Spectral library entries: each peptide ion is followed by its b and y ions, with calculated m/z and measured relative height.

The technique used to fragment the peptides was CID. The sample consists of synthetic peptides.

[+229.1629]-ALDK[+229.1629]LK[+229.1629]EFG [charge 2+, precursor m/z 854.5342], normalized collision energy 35
301.207(6) [b1]
414.291(9) [b2]
443.792(1) [b4(2+)]
500.334(1) [b5(2+)]
529.318(45) [b3]
590.379(100) [y6(2+)]
647.892(5) [y7(2+)]
678.963(41) [b6(2+)]
704.434(13) [y8(2+)]
709.408(14) [y4]
743.484(58) [b7(2+)]
817.018(46) [b8(2+)]
822.492(19) [y5]
886.576(9) [b4]
999.660(10) [b5]
1179.750(51) [y6]
1294.777(10) [y7]
1407.861(6) [y8]

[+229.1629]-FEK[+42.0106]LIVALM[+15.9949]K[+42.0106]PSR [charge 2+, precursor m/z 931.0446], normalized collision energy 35
359.204(16) [y3]
377.239(14) [b1]
430.737(1) [y7(2+)]
501.315(2) [b6(2+)]
506.281(28) [b2]
529.309(14) [y4]
536.813(2) [y9(2+)]
666.894(3) [b9(2+)]
676.345(47) [y5]
678.408(2) [y11(2+)]
742.929(14) [y12(2+)]
751.946(2) [b10(2+)]
789.429(79) [y6]
800.473(6) [b11(2+)]
843.989(7) [b12(2+)]
860.466(33) [y7]
902.555(100) [b5]
959.534(37) [y8]
1001.623(60) [b6]
1072.618(76) [y9]
1185.702(42) [y10]
1332.780(7) [b9]
1355.808(17) [y11]
1484.850(14) [y12]
1502.885(9) [b10]
1686.970(4) [b12]

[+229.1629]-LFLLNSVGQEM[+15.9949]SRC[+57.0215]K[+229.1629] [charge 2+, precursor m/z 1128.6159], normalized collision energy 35
376.276(100) [y1]
603.407(25) [b3]
716.491(25) [b4]
830.534(25) [b5]
917.566(25) [b6]
926.475(25) [y5]
940.982(25) [b14(2+)]
957.492(50) [y14(2+)]
1016.634(75) [b7]
1055.518(50) [y6]
1073.656(50) [b8]
1240.598(50) [y8]
1330.757(25) [b10]
1339.666(25) [y9]
1880.956(50) [b14]

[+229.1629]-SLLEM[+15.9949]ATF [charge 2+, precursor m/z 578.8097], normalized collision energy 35
267.134(100) [y2]
338.171(17) [y3]
485.206(33) [y4]
543.370(100) [b3]
614.249(33) [y5]
672.413(67) [b4]
819.448(33) [b5]
890.485(83) [b6]
991.533(17) [b7]

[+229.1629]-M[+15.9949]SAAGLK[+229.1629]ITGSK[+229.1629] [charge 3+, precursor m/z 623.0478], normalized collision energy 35
188.642(1) [y1(2+)]
260.668(5) [y3(2+)]
376.276(18) [y1]
377.206(14) [b1]
463.308(17) [y2]
464.238(11) [b2]
520.329(49) [y3]
535.275(100) [b3]
546.363(37) [y6(2+)]
567.341(93) [b7(2+)]
606.312(11) [b4]
631.416(24) [y8(2+)]
663.333(5) [b5]
666.934(40) [y9(2+)]
674.407(39) [b9(2+)]
702.918(54) [b10(2+)]
734.461(51) [y5]
746.434(87) [b11(2+)]
776.417(7) [b6]
1091.719(4) [y6]
1261.824(1) [y8]
1490.931(2) [y11]

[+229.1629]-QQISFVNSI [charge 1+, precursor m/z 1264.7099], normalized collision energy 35
358.229(3) [b1]
486.287(24) [b2]
599.371(37) [b3]
686.403(33) [b4]
833.472(63) [b5]
907.488(2) [y8]
932.540(100) [b6]
1046.583(61) [b7]
1133.615(51) [b8]

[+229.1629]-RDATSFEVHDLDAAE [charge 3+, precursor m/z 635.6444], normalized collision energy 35
219.098(5) [y2]
501.298(48) [b2]
518.246(24) [y5]
568.301(24) [b8(2+)]
572.335(14) [b3]
636.830(10) [b9(2+)]
694.344(38) [b10(2+)]
750.886(43) [b11(2+)]
770.332(10) [y7]
808.399(81) [b12(2+)]
843.918(100) [b13(2+)]
869.400(5) [y8]
879.436(38) [b14(2+)]
1135.594(5) [b8]

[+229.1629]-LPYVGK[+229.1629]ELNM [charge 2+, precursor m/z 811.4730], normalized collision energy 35
343.254(33) [b1]
510.291(1) [y7(2+)]
558.863(4) [b6(2+)]
603.370(6) [b3]
623.384(18) [b7(2+)]
640.350(16) [y9(2+)]
679.926(12) [b8(2+)]
702.439(9) [b4]
736.948(21) [b9(2+)]
759.460(2) [b5]
863.486(2) [y5]
920.507(20) [y6]
1019.576(9) [y7]
1182.639(3) [y8]
1279.692(100) [y9]

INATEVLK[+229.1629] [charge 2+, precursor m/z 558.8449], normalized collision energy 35
228.134(9) [b2]
299.171(12) [b3]
359.239(17) [y4(2+)]
376.276(96) [y1]
400.219(17) [b4]
409.763(2) [y5(2+)]
445.281(14) [y6(2+)]
489.360(100) [y2]
502.303(8) [y7(2+)]
529.262(45) [b5]
588.428(48) [y3]
628.330(54) [b6]
717.471(21) [y4]
741.414(53) [b7]
818.518(15) [y5]
889.556(10) [y6]

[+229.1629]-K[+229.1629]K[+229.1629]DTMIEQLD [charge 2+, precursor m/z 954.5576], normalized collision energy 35
587.428(5) [b1]
646.404(21) [b5(2+)]
702.946(14) [b6(2+)]
767.468(50) [b7(2+)]
831.497(100) [b8(2+)]
849.402(1) [y7]
888.039(73) [b9(2+)]
944.686(3) [b2]
964.429(2) [y8]
1059.713(18) [b3]
1160.761(1) [b4]
1291.801(2) [b5]
1321.687(4) [y9]
1404.885(3) [b6]
1533.928(2) [b7]

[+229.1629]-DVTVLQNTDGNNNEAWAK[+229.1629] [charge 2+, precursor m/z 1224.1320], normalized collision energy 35
345.197(4) [b1]
376.276(35) [y1]
444.266(15) [b2]
447.313(44) [y2]
545.313(37) [b3]
616.815(15) [y9(2+)]
633.392(22) [y3]
644.382(68) [b4]
674.328(3) [y10(2+)]
704.429(31) [y4]
757.466(78) [b5]
833.472(18) [y5]
845.903(3) [y13(2+)]
885.524(63) [b6]
902.445(3) [y14(2+)]
947.515(15) [y6]
951.979(4) [y15(2+)]
999.567(44) [b7]
1061.558(34) [y7]
1100.615(22) [b8]
1175.601(13) [y8]
1232.622(100) [y9]
1272.663(6) [b10]
1347.649(21) [y10]
1386.706(24) [b11]
1448.697(34) [y11]
1500.749(13) [b12]
1562.740(66) [y12]
1614.792(12) [b13]
1690.798(29) [y13]
1743.835(22) [b14]
1803.882(71) [y14]
1814.872(25) [b15]
1902.951(10) [y15]

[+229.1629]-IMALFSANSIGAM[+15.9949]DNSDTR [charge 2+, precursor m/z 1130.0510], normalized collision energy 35
343.254(10) [b1]
474.295(43) [b2]
545.332(72) [b3]
592.269(100) [y5]
658.416(93) [b4]
684.296(3) [y13(2+)]
707.295(7) [y6]
801.347(12) [y15(2+)]
805.484(69) [b5]
854.331(3) [y7]
857.889(9) [y16(2+)]
892.516(33) [b6]
893.407(24) [y17(2+)]
925.368(24) [y8]
963.553(22) [b7]
982.389(74) [y9]
1077.596(76) [b8]
1095.474(52) [y10]
1164.628(40) [b9]
1182.505(36) [y11]
1277.713(29) [b10]
1296.548(41) [y12]
1334.734(17) [b11]
1367.586(43) [y13]
1405.771(26) [b12]
1454.618(47) [y14]
1601.686(21) [y15]
1667.833(41) [b14]
1714.770(10) [y16]
1781.876(3) [b15]
1785.807(5) [y17]
1868.908(3) [b16]
1916.848(17) [y18]
1983.935(48) [b17]